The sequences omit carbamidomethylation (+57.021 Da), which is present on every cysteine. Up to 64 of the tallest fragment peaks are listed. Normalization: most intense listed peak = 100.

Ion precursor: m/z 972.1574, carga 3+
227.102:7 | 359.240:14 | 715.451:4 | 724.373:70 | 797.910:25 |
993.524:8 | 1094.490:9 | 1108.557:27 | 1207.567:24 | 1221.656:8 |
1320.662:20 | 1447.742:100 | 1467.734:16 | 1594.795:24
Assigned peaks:
| m/z | ion |
|---|---|
| 359.240 | y3 |
| 715.451 | y6 |
| 993.524 | y8 |
| 1108.557 | y9 |
| 1221.656 | y10 |
| 1447.742 | y12 |
| 724.373 | y12(2+) |
| 1594.795 | y13 |
| 797.910 | y13(2+) |
| 1094.490 | b10 |
| 1207.567 | b11 |
| 1320.662 | b12 |
| 1467.734 | b13 |
| 227.102 | int PE |
Shortlist:
1) GNYSMGVKEQIIFPEIDYDKIDALR | highly likely, 90%
Formula: C131H204N32O41S; Theoretical neutral mass: 2913.4582 Da; Precursor mass error: -2.7 ppm; Bonds covered: 9 of 24; Source protein: Large ribosomal subunit protein uL5 (rplE, Q88QM3); Neutral mass: 2913.450 Da; Residues the ladder does not order: G1-Q10, P14-E15, Y18-D19, K20-D22, A23-R25

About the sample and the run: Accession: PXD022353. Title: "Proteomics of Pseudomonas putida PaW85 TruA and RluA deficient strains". The sample analysed here came from Pseudomonas putida KT2440. The digesting enzyme was trypsin. Spectra from LTQ Orbitrap XL.